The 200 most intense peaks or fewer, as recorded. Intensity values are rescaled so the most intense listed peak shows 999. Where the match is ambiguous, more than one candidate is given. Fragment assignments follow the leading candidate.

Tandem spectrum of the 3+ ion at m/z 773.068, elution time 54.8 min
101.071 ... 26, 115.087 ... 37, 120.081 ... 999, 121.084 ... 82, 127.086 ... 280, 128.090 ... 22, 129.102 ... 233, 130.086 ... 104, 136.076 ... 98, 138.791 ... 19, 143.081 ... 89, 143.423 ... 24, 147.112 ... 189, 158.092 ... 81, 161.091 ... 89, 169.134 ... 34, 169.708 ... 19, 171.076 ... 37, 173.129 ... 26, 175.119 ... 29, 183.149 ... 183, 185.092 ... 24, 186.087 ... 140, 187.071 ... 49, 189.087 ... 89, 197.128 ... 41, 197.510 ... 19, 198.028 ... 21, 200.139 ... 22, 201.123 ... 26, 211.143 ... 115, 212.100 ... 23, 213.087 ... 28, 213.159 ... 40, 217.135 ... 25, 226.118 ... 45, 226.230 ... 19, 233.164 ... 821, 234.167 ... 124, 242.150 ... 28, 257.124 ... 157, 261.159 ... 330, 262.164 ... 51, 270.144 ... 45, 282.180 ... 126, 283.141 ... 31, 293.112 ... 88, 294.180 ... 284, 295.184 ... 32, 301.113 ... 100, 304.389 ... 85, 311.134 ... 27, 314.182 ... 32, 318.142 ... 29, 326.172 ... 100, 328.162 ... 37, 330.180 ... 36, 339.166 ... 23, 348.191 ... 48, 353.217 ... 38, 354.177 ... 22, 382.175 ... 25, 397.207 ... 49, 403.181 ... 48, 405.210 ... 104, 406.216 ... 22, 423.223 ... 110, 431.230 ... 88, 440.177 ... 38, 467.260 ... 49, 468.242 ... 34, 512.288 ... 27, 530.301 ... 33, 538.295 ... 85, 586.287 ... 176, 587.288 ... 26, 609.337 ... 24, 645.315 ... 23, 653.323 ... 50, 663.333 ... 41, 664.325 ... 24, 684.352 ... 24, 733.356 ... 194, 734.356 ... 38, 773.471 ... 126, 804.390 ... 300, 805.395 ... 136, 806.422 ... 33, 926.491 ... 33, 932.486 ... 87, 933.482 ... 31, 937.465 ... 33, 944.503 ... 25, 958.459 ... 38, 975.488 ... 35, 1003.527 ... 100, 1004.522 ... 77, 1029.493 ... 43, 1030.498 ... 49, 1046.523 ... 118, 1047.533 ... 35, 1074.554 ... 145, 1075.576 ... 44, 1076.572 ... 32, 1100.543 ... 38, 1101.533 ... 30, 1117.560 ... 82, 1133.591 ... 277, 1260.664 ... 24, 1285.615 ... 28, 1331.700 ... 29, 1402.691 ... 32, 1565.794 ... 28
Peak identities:
ion	m/z
y(1)	147.11
y(2)	294.18
y(3)	423.22
y(4)	586.29
y(5)	733.36
y(6)	804.39
y(7)	975.49
y(8)	1046.52
y(9)	1117.56
b(2)	261.16
b(3)	348.19
b(6)	663.33
b(9)	944.50
y(1)-H2O	129.10
y(1)-NH3	130.09
y(3)-H2O	405.21
y(7)-NH3	958.46
y(8)-NH3	1029.49
y(9)-NH3	1100.54
y(11)-NH3	1285.62
b(3)-H2O	330.18
b(4)-H2O	431.23
b(5)-H2O	530.30
b(9)-H2O	926.49
a(2)	233.16
int. AA-CO	115.09
int. AA	143.08
int. AN-CO	158.09
int. ST-CO	161.09
int. ST-H2O	171.08
int. TV-CO	173.13
int. PL-CO	183.15
int. DP-CO	185.09
int. AN	186.09
int. ST	189.09
int. TV	201.12
int. PL	211.14
int. DP	213.09
int. AAN	257.12
int. PLA	282.18
int. YE	293.11
int. AAK(+43.01)	314.18
int. DPL	326.17
int. AANA	328.16
int. PLAA	353.22
int. AFY	382.18
int. DPLA	397.21
int. STVD	403.18
int. FYE	440.18
int. PLAAN	467.26
int. PLAANA	538.30
F immonium	120.08
Y immonium	136.08
F immonium 13C	121.08
a(2) 13C	234.17
b(2) 13C	262.16
y(2) 13C	295.18
y(3)-H2O 13C	406.22
y(4) 13C	587.29
y(5) 13C	734.36
y(6) 13C	805.40
y(8)-NH3 13C	1030.50
y(8) 13C	1047.53
Top candidate: LFSTVDPLAANAAAK(+43.01)AFYEFK
Probability: 90%
Mods: carbamylation on K15 | Chemical formula: C109H161N25O31 | Share of listed intensity explained: 74% | Backbone bonds with an ion: 13 of 20 | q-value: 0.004 | Measured neutral mass: 2316.182 Da | Order not fixed by the main ion series: L1-F2, T4-D6, P7-A9, A10-A12

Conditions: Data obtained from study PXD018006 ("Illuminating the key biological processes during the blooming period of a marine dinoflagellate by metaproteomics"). The sample comes from Prorocentrum donghaiense. Sample conditions: material: cells (field phytoplankton); setting: coastal sea, dinoflagellate bloom area; extract: tryptic peptides, high-pH reversed-phase fraction. Proteins were subjected to digestion with trypsin. Run on Q Exactive HF, fragmented with HCD.